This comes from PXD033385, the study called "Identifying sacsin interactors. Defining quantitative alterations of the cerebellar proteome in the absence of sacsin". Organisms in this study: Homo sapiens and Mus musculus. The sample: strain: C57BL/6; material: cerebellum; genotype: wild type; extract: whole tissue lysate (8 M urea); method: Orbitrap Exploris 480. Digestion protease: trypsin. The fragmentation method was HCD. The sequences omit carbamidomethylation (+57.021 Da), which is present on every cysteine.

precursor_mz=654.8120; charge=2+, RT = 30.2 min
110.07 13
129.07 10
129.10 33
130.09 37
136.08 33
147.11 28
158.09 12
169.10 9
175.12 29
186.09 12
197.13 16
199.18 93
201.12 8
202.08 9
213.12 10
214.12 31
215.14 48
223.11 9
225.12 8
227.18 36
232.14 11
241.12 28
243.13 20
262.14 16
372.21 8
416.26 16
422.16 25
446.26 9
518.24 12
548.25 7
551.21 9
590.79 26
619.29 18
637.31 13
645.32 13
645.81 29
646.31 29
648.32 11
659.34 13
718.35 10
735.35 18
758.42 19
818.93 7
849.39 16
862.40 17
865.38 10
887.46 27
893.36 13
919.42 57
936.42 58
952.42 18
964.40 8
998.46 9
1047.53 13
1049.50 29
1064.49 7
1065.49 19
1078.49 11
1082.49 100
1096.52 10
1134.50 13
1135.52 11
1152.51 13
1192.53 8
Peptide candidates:
1. VNADEVGGEALGR with a sodium ion in place of a proton (+21.982 Da); the site is not settled (0.90)
Neutral mass: 1307.609 Da
Fragment ions:
* 214.12 = b2
* 646.31 = p-H2O++ iso1
* 645.81 = p-H2O++
* 175.12 = y1
* 887.46 = y9
* 422.16 = b4
* 758.42 = y8
* 416.26 = y4
* 893.36 = b9
* 1134.50 = b12
* 659.34 = y7
* 158.09 = y1-NH3
* 1078.49 = y11-NH3
* 232.14 = y2
* 551.21 = b5
* 1192.53 = y12-NH3
* 964.40 = b10
* 548.25 = y11++